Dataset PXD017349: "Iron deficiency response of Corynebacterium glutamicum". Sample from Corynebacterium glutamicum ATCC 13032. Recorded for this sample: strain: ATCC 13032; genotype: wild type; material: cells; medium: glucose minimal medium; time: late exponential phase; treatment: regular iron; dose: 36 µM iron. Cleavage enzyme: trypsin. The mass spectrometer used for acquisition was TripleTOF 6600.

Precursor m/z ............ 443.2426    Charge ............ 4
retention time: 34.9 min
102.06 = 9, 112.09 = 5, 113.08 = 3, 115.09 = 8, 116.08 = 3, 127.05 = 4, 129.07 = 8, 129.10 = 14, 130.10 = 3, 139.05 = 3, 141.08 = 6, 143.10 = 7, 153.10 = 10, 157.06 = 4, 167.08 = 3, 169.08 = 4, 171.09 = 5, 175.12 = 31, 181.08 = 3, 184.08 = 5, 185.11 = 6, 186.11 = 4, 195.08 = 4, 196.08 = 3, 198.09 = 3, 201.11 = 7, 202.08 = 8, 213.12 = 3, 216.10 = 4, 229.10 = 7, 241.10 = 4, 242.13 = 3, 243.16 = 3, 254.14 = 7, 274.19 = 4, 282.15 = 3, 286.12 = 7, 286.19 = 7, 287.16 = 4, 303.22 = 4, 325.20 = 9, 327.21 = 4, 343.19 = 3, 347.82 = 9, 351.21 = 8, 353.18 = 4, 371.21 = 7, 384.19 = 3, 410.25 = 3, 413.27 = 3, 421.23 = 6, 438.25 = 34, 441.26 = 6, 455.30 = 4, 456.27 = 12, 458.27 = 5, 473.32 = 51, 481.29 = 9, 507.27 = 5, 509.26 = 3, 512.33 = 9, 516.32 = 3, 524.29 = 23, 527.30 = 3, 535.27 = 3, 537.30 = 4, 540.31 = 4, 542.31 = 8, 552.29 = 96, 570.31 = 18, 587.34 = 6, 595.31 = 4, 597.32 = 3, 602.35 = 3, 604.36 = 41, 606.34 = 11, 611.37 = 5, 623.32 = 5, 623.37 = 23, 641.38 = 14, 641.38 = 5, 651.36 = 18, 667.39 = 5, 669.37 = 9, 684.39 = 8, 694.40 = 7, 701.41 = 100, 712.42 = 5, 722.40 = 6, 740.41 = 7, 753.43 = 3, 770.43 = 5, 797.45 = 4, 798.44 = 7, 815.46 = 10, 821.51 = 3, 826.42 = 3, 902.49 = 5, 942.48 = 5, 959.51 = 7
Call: EGLRNVAAGSNPMGIKR
Match probability: 0.99
PTMs: none
Formula: C73H128N26O23S
Precursor mass error: +2.6 ppm
Intensity explained: 63%
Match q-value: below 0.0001
Protein match: Chaperonin GroEL 2 (groEL2, Q8NM64)
Taxon: Corynebacterium glutamicum
Measured neutral mass: 1768.941 Da
Order taken from the database: E1-N5, G14-I15
Identified fragments: {"175.12": "y1 +R", "303.22": "y2 +K", "473.32": "y4 +GI", "604.36": "y5 +M", "701.41": "y6 +P", "351.21": "y6 2+", "815.46": "y7 +N", "902.49": "y8 +S", "959.51": "y9 +G", "570.31": "b5", "669.37": "b6 +V", "740.41": "b7 +A", "535.27": "b11 2+", "286.19": "y2-NH3", "587.34": "y5-NH3", "684.39": "y6-NH3", "798.44": "y7-NH3", "942.48": "y9-NH3", "507.27": "y10-NH3 2+", "282.15": "b3-H2O", "438.25": "b4-H2O", "552.29": "b5-H2O", "651.36": "b6-H2O", "722.40": "b7-H2O", "102.06": "a1", "542.31": "a5", "641.38": "a6", "712.42": "a7", "129.07": "internal AG", "201.11": "internal PM-CO", "202.08": "internal SN", "216.10": "internal AGS", "229.10": "internal PM", "286.12": "internal PMG", "441.26": "internal GLRN", "527.30": "internal PMGIK", "112.09": "Imm-R-NH3"}